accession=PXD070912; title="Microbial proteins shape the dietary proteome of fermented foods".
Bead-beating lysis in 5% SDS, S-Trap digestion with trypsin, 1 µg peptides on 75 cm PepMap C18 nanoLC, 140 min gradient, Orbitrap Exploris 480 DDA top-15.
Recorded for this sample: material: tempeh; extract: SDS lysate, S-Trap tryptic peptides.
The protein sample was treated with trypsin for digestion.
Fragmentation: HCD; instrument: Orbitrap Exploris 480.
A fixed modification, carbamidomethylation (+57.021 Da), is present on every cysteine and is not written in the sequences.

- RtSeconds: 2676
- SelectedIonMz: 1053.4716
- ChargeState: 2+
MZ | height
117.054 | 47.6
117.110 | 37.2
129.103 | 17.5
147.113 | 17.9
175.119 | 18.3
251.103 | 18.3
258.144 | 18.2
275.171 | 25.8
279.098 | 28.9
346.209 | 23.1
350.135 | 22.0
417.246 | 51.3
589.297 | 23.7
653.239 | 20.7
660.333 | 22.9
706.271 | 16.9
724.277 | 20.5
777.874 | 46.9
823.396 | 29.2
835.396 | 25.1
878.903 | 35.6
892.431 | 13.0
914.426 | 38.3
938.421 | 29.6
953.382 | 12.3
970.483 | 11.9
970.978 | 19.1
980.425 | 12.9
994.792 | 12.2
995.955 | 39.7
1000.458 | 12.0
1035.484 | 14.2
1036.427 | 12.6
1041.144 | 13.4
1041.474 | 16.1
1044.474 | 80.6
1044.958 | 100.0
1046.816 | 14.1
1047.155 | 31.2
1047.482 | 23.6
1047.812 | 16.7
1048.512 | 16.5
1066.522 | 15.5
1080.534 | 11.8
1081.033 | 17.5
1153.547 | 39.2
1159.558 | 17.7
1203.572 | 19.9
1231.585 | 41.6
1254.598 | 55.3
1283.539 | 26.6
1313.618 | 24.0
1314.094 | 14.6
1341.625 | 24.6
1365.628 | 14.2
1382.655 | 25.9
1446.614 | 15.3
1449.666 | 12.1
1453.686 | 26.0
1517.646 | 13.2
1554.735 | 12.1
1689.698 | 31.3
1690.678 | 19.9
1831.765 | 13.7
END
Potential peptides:
* DYASDTAQTSKDYAGDAAQK (confident, 99%)
Modified residues: none
Elemental formula: C87H132N24O37
Calculated monoisotopic mass: 2104.9185 Da
Error: +4.8 ppm
Matched intensity: 68%
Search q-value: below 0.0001
Measured neutral mass: 2104.929 Da
Stretches of unproven order: G15-D16
Ions assigned:
- y(1)+, 147.113
- y(2)+, 275.171
- y(3)+, 346.209
- y(4)+, 417.246
- y(6)+, 589.297
- y(7)+, 660.333
- y(8)+, 823.396
- y(9)+, 938.421
- y(10)+, 1066.522
- y(11)+, 1153.547
- y(12)+, 1254.598
- y(13)+, 1382.655
- y(14)+, 1453.686
- y(15)+, 1554.735
- y(15)++, 777.874
- y(16)++, 835.396
- y(17)++, 878.903
- y(18)++, 914.426
- y(19)++, 995.955
- b(2)+, 279.098
- b(3)+, 350.135
- b(6)+, 653.239
- b(7)+, 724.277
- b(9)+, 953.382
- b(12)+, 1283.539
- b(13)+, 1446.614
- b(14)+, 1517.646
- b(16)+, 1689.698
- b(18)+, 1831.765
- b(19)++, 980.425
- y(1)-H2O+, 129.103
- y(2)-NH3+, 258.144
- y(10)-H2O+, 1048.512
- y(13)-NH3+, 1365.628
- b(7)-H2O+, 706.271
- a(2)+, 251.103
- precursor-H2O++, 1044.474
- precursor-NH3++, 1044.958